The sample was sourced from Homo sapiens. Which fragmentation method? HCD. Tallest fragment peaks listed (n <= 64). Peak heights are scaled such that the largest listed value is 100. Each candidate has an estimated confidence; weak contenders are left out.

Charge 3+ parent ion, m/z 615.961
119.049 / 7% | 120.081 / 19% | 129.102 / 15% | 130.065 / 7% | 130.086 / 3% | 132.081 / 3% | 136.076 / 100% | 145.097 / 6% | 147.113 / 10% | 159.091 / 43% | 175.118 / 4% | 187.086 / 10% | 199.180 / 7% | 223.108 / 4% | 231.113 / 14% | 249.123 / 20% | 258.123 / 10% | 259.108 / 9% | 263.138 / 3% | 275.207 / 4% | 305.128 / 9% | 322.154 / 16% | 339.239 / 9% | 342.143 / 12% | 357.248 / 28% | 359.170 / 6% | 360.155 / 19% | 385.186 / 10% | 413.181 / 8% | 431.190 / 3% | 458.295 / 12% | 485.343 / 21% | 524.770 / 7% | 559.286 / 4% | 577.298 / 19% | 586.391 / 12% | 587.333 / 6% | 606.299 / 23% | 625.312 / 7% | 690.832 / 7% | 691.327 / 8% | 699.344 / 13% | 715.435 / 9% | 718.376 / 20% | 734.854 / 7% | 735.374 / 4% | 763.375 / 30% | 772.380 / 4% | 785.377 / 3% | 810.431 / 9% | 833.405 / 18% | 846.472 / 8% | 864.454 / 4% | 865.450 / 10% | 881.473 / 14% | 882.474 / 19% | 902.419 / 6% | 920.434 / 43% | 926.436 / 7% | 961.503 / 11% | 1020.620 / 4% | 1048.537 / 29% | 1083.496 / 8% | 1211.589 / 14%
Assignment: KEFTAWYSDMETPLK
P(correct): 0.99
Molecular formula: C85H124N18O26S; Calculated monoisotopic mass: 1844.8655 Da; Bond coverage: 9 of 14; Neutral mass: 1844.861 Da; Order not fixed by the main ion series: K1-A5, P13-L14
Matched peaks: 120.08 Imm-F; 129.10 y1-H2O; 130.09 y1-NH3; 136.08 Imm-Y; 147.11 y1; 159.09 Imm-W; 231.11 int. FT-H2O; 249.12 int. FT; 258.12 int. AW; 339.24 y3-H2O; 357.25 y3; 359.17 int. TAW; 458.30 y4; 559.29 b5-H2O; 577.30 b5; 587.33 y5; 718.38 y6; 735.37 a6; 763.38 b6; 833.41 y7; 902.42 y8-H2O; 920.43 y8; 926.44 b7; 1083.50 y9